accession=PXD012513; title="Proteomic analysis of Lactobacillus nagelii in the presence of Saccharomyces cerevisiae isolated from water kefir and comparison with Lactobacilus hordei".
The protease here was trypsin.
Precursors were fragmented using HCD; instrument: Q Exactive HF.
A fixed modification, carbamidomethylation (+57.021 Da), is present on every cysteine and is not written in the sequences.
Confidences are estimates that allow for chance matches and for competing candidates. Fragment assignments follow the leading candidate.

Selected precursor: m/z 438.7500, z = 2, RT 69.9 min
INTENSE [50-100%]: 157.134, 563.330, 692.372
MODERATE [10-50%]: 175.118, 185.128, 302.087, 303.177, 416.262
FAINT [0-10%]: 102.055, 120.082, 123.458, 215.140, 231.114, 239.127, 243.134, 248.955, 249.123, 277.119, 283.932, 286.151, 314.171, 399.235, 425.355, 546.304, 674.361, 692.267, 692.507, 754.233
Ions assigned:
mz,ion
175.118,y1 +R
303.177,y2 +Q
416.262,y3 +L
563.330,y4 +F
692.372,y5 +E
185.128,b2 +AL
314.171,b3 +E
286.151,y2-NH3
399.235,y3-NH3
546.304,y4-NH3
674.361,y5-H2O
157.134,a2
215.140,LE-CO internal
243.134,LE internal
249.123,EF-CO internal
277.119,EF internal
102.055,immonium E
120.082,immonium F
Best candidate: ALEFLQR (confidence 99%)
Precursor mass error: -1.2 ppm
Bonds covered: 5 of 6
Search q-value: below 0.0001
Precursor neutral mass: 875.485 Da
Residues whose order the peaks leave open: A1-L2